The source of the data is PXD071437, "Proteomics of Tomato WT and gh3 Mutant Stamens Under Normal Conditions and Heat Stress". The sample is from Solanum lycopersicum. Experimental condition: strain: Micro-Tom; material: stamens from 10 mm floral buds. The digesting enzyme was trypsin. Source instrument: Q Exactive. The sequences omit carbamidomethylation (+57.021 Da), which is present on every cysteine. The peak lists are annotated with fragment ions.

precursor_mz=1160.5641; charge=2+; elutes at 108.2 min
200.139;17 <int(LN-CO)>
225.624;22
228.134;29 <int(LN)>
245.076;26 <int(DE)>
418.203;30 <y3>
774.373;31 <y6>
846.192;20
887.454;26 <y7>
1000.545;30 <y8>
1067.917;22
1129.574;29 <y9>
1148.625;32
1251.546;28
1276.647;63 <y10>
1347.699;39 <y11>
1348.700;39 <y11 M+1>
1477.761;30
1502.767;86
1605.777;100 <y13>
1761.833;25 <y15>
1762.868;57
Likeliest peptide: SVDEQGVEEAFELLNEINER
Estimated confidence: 90%
Mods: none; Formula: C98H154N26O39; Explained intensity: 62%; From protein: Coatomer subunit beta' (A0A3Q7J9P5); Position in protein: 457-476; Neutral mass: 2319.114 Da; Order not fixed by the main ion series: S1-Q5, G6-V7, N15-I17, N18-R20